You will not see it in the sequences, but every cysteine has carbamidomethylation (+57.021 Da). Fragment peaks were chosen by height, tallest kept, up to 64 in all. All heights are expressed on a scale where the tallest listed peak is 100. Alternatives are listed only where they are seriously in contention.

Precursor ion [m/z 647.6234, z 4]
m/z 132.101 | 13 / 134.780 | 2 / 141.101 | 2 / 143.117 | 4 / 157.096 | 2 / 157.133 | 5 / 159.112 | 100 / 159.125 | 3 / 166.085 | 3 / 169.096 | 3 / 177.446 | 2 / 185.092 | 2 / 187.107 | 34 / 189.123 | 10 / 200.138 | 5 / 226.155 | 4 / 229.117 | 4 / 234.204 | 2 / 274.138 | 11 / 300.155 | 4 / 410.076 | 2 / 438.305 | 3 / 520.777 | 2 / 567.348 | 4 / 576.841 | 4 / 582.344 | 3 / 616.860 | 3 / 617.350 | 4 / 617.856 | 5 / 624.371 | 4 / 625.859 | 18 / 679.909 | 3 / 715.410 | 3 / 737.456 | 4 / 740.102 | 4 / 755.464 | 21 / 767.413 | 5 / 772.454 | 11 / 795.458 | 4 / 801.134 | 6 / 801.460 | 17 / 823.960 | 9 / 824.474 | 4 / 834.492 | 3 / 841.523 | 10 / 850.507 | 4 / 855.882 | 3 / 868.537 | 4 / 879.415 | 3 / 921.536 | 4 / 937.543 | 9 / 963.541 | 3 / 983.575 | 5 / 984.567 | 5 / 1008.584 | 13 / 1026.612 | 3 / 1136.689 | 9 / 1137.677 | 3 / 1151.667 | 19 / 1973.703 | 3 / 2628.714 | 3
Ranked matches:
1. SVSPVVRVAVEAKNPADLPKLVEGL (90%)
Organism: Mus musculus
Observed mass: 2586.464 Da
Fragment ions: 132.10 -> y1 | 157.10 -> internal SP-CO | 159.11 -> a2 | 169.10 -> b2-H2O | 185.09 -> internal SP | 187.11 -> b2 | 189.12 -> y2 | 200.14 -> internal AK | 226.16 -> internal PK | 229.12 -> internal VE | 274.14 -> b3 | 300.16 -> y3-H2O | 438.31 -> internal PKLV | 567.35 -> internal PKLVE | 624.37 -> internal PKLVEG | 737.46 -> y7-H2O | 755.46 -> y7 | 801.13 -> y23^3 | 868.54 -> y8 | 983.58 -> y9 | 1151.67 -> y11

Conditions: The analysed material came from Mus musculus. Sample details: strain: HEK293T (expression host); material: purified recombinant ADAMTSL2-Myc-6xHis protein. Proteins were cut into peptides with chymotrypsin. Data were collected with HCD fragmentation on Q Exactive.